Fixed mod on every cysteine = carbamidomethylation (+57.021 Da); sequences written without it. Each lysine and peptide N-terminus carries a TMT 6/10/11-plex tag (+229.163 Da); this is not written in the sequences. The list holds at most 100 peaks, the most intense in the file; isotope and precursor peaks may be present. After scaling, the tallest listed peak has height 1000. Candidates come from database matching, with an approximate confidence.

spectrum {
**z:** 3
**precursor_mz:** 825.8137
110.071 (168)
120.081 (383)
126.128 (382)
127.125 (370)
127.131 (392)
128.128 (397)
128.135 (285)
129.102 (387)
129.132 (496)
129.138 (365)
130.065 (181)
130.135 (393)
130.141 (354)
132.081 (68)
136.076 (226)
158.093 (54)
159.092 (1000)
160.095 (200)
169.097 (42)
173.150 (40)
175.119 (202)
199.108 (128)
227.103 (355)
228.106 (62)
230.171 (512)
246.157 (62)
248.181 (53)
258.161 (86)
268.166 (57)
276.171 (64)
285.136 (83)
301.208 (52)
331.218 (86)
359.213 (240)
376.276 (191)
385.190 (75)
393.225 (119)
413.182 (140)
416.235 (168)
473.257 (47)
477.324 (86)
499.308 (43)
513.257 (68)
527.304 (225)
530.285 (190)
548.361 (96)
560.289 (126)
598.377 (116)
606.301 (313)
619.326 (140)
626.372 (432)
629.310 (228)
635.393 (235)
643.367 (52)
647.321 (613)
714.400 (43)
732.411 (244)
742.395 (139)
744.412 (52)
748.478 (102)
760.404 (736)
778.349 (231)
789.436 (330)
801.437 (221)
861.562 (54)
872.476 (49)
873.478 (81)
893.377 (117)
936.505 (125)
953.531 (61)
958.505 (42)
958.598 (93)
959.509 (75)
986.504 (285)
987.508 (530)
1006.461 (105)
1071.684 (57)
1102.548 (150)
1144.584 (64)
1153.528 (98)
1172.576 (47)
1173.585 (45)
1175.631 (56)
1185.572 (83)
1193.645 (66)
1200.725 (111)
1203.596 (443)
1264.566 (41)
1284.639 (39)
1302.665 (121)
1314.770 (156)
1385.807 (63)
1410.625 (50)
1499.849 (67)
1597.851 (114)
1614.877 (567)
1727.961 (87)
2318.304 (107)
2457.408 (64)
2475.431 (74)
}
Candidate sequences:
* LEKELENANDLLSATK, probability 0.90
PTMs: only the fixed ones
Molecular formula: C100[13C]12H190N23[15N]3O35
Matched intensity: 33%
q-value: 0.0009
From protein: Nucleoprotein TPR (TPR, P12270)
Protein positions: 349-364
Precursor neutral mass: 2474.419 Da
Residues the ladder does not order: L1-E4
Marked peaks:
* 126.128 = tag reporter
* 127.125 = tag reporter
* 127.131 = tag reporter
* 128.128 = tag reporter
* 128.135 = tag reporter
* 129.132 = tag reporter
* 129.138 = tag reporter
* 130.135 = tag reporter
* 130.141 = tag reporter
* 230.171 = whole tag
* 376.276 = y1
* 477.324 = y2
* 548.361 = y3
* 635.393 = y4
* 748.478 = y5
* 861.562 = y6
* 958.598 = b4
* 1071.684 = b5
* 1200.725 = b6
* 1314.770 = b7
* 1385.807 = b8
* 1499.849 = b9
* 1597.851 = b10-NH3
* 1614.877 = b10
* 1727.961 = b11
* 2475.431 = p

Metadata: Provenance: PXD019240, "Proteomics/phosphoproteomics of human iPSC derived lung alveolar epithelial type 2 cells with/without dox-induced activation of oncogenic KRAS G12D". The sample was obtained from Homo sapiens. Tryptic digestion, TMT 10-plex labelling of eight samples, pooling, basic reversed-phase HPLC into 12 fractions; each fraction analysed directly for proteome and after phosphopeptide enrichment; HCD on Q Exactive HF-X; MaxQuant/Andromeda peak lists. Proteolysis: trypsin. Spectrometer: Q Exactive HF-X. Processing: isotope clusters collapsed and converted to charge 1; other peaks left as measured.